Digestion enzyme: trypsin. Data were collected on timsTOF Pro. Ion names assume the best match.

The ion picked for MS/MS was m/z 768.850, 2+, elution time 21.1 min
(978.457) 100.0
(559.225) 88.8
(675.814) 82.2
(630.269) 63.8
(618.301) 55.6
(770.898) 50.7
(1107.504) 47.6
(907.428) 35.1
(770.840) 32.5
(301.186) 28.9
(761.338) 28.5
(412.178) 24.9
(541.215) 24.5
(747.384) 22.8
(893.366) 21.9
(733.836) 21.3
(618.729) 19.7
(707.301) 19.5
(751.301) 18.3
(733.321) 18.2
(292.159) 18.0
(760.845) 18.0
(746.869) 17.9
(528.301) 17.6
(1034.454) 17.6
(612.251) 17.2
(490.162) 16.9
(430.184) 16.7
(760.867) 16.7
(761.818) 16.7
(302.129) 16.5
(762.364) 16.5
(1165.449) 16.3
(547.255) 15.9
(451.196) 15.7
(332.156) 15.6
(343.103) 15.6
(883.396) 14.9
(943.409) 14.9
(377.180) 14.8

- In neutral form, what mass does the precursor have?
  A neutral mass of 1535.685 Da follows from (m/z − 1.00728) × 2.

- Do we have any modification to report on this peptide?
  Yes, the peptide bears carbamidomethylation on C7.

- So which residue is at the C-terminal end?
  Lysine, K.

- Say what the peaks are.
  y3 301.19, b4-H2O 412.18, b4 430.18, b5-H2O 541.22, b5 559.23, b6-H2O 612.25, y11^2 618.30, b6 630.27, y12^2 675.81, y13^2 733.32, y7 747.38, y8 907.43, y9 978.46, y10 1107.50

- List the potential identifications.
  ADDKEAC(cam)FAVEGPK
ID confidence: 99%

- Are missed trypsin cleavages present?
  1, namely after K4.

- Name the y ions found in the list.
  y3, y7, y8, y9, y10, y11, y12 and y13.

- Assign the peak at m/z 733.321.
  mz=733.321; ion=y13^2; description=the last 13 residues (DDKEACFAVEGPK), charge 2+